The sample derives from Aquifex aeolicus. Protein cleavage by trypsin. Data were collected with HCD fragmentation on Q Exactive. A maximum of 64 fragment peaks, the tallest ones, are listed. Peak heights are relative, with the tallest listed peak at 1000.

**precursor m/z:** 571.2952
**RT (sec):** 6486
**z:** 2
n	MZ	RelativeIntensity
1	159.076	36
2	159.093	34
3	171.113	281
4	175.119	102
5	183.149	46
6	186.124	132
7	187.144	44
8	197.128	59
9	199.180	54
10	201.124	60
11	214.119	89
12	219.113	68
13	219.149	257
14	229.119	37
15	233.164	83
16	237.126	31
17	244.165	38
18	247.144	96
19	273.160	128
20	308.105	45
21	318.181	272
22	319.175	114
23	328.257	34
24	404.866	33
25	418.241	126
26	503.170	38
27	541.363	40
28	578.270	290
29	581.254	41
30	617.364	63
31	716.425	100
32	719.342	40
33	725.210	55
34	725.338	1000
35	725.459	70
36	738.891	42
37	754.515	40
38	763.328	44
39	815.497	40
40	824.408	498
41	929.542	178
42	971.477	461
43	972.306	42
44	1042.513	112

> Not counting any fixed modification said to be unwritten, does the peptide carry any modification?
Yes. Modification(s): carbamidomethylation on C6.

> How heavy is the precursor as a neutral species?
Neutral mass: 1140.576 Da; formula: (m/z − 1.00728) × 2.

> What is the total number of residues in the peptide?
10 residues long.

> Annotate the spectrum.
y1+ 175.119, y3+ 319.175, y4+ 418.241, y5+ 578.270, y6+ 725.338, y7+ 824.408, y8+ 971.477, y9+ 1042.513, b2+ 171.113, b3+ 318.181, internal AF 219.113, internal FV-CO 219.149, internal FV 247.144, internal FC(cam) 308.105

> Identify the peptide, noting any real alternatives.
VAFVFC(cam)VGSR (prob. 0.99)